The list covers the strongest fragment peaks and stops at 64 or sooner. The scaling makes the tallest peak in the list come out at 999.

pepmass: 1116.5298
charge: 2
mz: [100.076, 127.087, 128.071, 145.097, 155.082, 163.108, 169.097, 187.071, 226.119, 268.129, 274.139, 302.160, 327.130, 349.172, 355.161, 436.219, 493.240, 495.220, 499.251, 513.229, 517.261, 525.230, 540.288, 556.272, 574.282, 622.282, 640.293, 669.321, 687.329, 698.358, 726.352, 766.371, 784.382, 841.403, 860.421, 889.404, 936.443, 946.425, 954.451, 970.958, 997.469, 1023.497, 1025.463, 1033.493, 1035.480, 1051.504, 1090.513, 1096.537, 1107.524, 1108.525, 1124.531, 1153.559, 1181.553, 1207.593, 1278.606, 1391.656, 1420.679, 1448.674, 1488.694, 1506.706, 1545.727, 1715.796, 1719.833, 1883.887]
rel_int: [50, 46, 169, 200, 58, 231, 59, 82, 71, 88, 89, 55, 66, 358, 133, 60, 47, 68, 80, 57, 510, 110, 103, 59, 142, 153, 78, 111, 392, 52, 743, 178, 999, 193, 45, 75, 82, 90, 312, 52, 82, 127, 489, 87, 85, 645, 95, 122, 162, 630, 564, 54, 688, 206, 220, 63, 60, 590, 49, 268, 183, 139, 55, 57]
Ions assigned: none
Putative IDs: unassigned
Neutral mass: 2231.045 Da

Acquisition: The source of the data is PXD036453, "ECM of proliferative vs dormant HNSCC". The study's record names Homo sapiens and Mus musculus. The sample: strain: HEp3; material: tumor xenograft; health: head and neck squamous cell carcinoma; tumor state: proliferative; extract: decellularized ECM-enriched insoluble fraction. The protease used was trypsin. Acquired on LTQ Orbitrap Velos.